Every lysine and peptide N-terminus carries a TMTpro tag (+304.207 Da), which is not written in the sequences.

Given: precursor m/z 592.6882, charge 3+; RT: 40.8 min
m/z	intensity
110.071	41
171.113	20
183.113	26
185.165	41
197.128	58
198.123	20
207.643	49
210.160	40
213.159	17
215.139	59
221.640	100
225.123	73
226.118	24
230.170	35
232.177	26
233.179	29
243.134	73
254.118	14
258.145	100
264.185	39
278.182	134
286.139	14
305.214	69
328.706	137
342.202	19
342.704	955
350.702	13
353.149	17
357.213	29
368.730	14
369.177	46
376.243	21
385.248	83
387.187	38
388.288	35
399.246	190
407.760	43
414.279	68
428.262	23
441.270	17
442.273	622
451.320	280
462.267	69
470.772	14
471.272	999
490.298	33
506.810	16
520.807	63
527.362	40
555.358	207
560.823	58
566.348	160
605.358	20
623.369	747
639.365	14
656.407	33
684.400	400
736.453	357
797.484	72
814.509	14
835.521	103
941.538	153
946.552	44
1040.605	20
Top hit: HLEISVNDLK - 80%
Peak annotations:
b3++: 342.704
b1: 442.273
b3: 684.400
y1: 451.320
b2: 555.358
b4++: 399.246
b2++: 278.182
b1++: 221.640
int. LE-H2O: 225.123
int. LE: 243.134
b4: 797.484
intact tag: 305.214
a1: 414.279
int. LE-CO: 215.139
H immonium: 110.071
a2: 527.362
a3: 656.407

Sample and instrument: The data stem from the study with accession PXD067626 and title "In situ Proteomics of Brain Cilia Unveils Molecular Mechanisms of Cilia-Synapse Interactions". Taxon: Mus musculus. Recorded for this sample: extract: streptavidin-enriched biotinylated proteins; fraction: fraction 4. Protease: trypsin. The method of fragmentation was HCD.